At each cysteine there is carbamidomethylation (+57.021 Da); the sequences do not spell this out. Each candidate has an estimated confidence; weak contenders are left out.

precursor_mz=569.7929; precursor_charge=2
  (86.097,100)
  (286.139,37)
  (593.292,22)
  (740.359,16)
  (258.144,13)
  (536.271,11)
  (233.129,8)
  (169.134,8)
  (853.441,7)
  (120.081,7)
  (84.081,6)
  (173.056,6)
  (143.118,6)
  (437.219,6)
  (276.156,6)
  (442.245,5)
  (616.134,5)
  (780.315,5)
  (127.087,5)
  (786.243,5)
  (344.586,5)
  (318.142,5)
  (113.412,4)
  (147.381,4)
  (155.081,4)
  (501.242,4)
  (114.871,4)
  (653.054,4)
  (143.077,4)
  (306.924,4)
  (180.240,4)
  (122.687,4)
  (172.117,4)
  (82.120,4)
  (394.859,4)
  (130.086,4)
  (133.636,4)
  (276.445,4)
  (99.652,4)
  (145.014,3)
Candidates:
1) DGLLFGPYEK	99%
Modified residues: none
Elemental formula: C54H79N11O16
Monoisotopic mass: 1137.5706 Da
Share of listed intensity explained: 68%
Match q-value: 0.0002
Protein: Dimethylglycine dehydrogenase, mitochondrial (DMGDH, A0A671VKX2)
Position in protein: 310-319
Species: Sparus aurata
Annotation: imm. K-NH3 (84.081), imm. L/I (86.097), imm. F (120.081), int GP-CO (127.087), y1-NH3 (130.086), int GP (155.081), b2 (173.056), a3 (258.144), y2 (276.156), b3 (286.139), int GPY (318.142), y4 (536.271), y5 (593.292), y6 (740.359), y7 (853.441)

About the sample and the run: The sample comes from Sparus aurata. Digestion: trypsin. Spectra were acquired on Q Exactive.